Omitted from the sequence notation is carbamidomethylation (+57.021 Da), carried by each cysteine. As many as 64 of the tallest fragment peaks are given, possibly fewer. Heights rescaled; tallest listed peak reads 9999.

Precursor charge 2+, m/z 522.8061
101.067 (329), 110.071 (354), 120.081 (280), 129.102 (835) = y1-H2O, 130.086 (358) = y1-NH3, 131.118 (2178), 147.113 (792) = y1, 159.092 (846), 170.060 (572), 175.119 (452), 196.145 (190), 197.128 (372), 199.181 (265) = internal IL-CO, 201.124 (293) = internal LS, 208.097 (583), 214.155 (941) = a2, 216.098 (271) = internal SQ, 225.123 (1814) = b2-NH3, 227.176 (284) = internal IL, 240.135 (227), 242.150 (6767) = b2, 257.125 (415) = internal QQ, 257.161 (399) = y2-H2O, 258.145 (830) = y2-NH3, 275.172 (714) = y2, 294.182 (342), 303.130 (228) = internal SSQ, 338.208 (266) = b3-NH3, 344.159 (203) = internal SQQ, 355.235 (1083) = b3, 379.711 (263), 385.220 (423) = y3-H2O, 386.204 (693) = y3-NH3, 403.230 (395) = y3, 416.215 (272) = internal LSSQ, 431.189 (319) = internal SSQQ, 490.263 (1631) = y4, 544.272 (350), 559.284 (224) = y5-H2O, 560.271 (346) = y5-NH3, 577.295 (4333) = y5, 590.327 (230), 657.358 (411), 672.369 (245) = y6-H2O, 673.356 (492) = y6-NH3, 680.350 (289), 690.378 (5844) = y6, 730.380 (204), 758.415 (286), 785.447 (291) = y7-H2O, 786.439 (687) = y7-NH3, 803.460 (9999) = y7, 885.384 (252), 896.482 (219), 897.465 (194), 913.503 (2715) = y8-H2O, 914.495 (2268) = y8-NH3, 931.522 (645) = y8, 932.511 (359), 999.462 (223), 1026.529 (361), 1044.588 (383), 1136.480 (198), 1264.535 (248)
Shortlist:
* IQILSSQQK (firm)
Chemical formula: C45H81N13O15
Matched intensity: 81%
Backbone bonds with an ion: 8 of 8
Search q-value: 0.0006
Measured neutral mass: 1043.598 Da

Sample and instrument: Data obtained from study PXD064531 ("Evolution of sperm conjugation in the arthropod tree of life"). Conditions of this sample: organism: Cuerna striata; material: spermatostyles (pooled from several males); extract: SDS-PAGE gel slice, in-gel tryptic digest; fraction: gel slice 2. The protein sample was treated with trypsin for digestion. Data acquired on Orbitrap Fusion Lumos.